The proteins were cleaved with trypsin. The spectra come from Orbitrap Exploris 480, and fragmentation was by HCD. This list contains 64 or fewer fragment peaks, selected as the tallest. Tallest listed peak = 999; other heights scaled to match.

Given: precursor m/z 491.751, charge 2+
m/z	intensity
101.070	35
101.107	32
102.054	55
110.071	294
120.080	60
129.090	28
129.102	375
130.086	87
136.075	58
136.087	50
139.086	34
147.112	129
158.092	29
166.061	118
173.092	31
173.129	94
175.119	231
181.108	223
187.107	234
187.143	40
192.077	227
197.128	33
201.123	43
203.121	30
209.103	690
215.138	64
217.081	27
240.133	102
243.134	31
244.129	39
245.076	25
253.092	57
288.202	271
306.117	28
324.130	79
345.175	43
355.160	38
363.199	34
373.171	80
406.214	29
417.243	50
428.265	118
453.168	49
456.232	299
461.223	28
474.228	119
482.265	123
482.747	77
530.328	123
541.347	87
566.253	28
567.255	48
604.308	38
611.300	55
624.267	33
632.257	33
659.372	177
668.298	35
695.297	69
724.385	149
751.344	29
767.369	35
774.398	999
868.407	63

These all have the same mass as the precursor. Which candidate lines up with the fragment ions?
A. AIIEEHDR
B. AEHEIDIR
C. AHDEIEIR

C fits best.

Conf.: 0.99
Annotated peaks:
102.054  E immonium
110.071  H immonium
158.092  y1-NH3
175.119  y1
181.108  a2
209.103  b2
215.138  int(EI-CO)
217.081  int(DE-CO)
243.134  int(EI)
245.076  int(DE)
253.092  int(HD)
288.202  y2
306.117  b3-H2O
324.130  b3
417.243  y3
453.168  b4
456.232  y7++
482.747  precursor-H2O++
530.328  y4
566.253  b5
659.372  y5
695.297  b6
774.398  y6